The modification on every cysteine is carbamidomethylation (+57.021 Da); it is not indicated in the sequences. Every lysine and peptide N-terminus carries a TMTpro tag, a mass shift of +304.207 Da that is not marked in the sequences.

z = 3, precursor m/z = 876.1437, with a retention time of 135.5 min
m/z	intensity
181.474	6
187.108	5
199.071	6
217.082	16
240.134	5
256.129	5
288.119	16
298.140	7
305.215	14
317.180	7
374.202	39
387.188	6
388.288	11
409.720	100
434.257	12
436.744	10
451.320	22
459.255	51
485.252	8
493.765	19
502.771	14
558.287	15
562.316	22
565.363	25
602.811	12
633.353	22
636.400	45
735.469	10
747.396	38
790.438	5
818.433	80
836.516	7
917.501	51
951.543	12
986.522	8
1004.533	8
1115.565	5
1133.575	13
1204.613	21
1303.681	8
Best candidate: EQANAVSEAVVSSVN[Deamidated]TVANK
Estimated confidence: 0.99
Formula: C99[13C]14H190N26[15N]4O40; Precursor mass error: -0.5 ppm; Matched intensity: 61%; Bonds covered: 16 of 19; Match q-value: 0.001; Protein match: Gamma-synuclein (Sncg, Q9Z0F7); Location: 61-80
Peak labels:
ion	m/z
int(VS)	187.11
int(SE-H2O)	199.07
int(SE)	217.08
int(SEA)	288.12
intact tag	305.22
int(AVSE)	387.19
b1	434.26
y1	451.32
b2	562.32
y2	565.36
b3	633.35
y3	636.40
y4	735.47
b4	747.40
a5	790.44
b5	818.43
y5	836.52
b6	917.50
y6	951.54
b7-H2O	986.52
b7	1004.53
b8-H2O	1115.57
b8	1133.58
b9	1204.61
b10	1303.68

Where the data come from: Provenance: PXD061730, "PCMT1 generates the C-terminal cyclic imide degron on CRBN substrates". Species in the dataset: Homo sapiens and Mus musculus. Sample details: run type: fraction series; material: hippocampus; tmt channels: wild type and Crbn knockout mice (4 each); fraction: 7. Protein cleavage by trypsin. MS instrument: Orbitrap Eclipse | fragmentation: HCD.